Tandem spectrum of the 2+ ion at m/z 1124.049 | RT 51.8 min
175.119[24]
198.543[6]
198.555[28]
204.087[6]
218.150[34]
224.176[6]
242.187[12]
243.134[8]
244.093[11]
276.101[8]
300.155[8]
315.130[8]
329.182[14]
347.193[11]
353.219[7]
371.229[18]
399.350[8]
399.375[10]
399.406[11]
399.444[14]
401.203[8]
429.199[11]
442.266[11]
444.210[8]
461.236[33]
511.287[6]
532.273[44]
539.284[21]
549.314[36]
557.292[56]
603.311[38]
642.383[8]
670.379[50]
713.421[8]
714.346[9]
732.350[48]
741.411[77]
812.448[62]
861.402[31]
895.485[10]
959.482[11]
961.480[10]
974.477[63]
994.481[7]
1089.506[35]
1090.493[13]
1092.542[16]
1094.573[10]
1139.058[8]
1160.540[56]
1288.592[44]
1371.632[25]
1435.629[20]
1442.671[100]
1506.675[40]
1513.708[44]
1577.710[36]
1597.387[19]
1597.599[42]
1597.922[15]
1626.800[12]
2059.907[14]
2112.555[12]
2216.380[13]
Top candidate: KLEADLAAM[Oxidation]QADLEEAANEAK
Certainty: high
Formula: C93H155N25O37S
Calculated monoisotopic mass: 2246.0736 Da
Matched intensity: 77%
Precursor neutral mass: 2246.083 Da
Stretches of unproven order: K1-L2, A20-K21
Peak identities: 1442.67 = y(14)-CH4SO; 741.41 = b(7); 974.48 = y(9); 812.45 = b(8); 1160.54 = y(11); 557.29 = b(5); 670.38 = b(6); 732.35 = y(7); 1288.59 = y(12); 532.27 = y(5); 1513.71 = y(15)-CH4SO; 1506.68 = y(14); 603.31 = y(6); 1577.71 = y(15); 1089.51 = y(10); 218.15 = y(2); 461.24 = y(4); 861.40 = y(8); 1371.63 = y(13)-CH4SO; 539.28 = b(5)-H2O; 1435.63 = y(13); 371.23 = b(3); 329.18 = y(3)-H2O; 242.19 = b(2); 1626.80 = y(16)-CH4SO; 347.19 = y(3); 959.48 = b(9); 244.09 = int NE; 429.20 = int LEAD; 442.27 = b(4); 895.49 = b(9)-CH4SO; 714.35 = y(7)-H2O; 444.21 = y(4)-NH3; 243.13 = int LE; 713.42 = a(7); 315.13 = int QAD; 276.10 = int M[Oxidation]Q; 300.16 = int ADL; 642.38 = a(6); 353.22 = b(3)-H2O; 224.18 = b(2)-H2O

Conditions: The sample was sourced from Schistosoma mansoni. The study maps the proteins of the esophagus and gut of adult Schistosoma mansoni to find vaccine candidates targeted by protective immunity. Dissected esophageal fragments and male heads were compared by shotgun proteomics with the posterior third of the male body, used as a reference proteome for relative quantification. Conditions of this sample: material: esophageal fragment; time: adult, 45 days after mouse infection. Digestion was done with trypsin.